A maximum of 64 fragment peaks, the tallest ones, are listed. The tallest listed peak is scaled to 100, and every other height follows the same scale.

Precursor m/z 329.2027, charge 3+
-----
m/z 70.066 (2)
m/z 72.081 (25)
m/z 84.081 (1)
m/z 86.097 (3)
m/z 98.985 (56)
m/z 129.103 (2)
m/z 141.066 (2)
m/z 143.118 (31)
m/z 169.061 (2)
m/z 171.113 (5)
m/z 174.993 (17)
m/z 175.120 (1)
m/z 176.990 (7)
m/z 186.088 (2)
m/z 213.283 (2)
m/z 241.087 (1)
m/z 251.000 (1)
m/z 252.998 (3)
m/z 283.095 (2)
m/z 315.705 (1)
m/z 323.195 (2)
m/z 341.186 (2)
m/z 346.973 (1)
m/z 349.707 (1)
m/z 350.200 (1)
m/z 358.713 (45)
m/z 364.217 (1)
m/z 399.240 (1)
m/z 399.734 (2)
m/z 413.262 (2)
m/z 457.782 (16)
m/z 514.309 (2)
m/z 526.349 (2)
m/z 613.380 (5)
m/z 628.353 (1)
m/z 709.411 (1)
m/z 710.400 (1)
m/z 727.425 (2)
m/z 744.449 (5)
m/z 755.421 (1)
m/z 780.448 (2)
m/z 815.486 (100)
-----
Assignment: AVANSIRRV
Probability correct: 99%
PTMs: none
Molecular formula: C41H76N16O12
Theoretical neutral mass: 984.5829 Da
Precursor mass error: +3.5 ppm
Bonds covered: 4 of 8
Neutral mass: 984.586 Da
Residues whose order the peaks leave open: S5-V9
Marked peaks:
815.486: y7
143.118: a2
72.081: V immonium
457.782: y8++
613.380: y5-NH3
171.113: b2
744.449: y6
86.097: L/I immonium
413.262: y3-NH3
323.195: precursor-H2O+++
186.088: int AN
727.425: y6-NH3
399.734: y7-NH3++
526.349: y4-NH3
315.705: y5++
364.217: y6-NH3++
399.240: y7-H2O++

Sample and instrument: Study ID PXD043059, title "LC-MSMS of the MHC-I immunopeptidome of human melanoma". Sample organism: Homo sapiens. Proteolytic digestion was not part of the sample preparation. Acquired on orbitrap.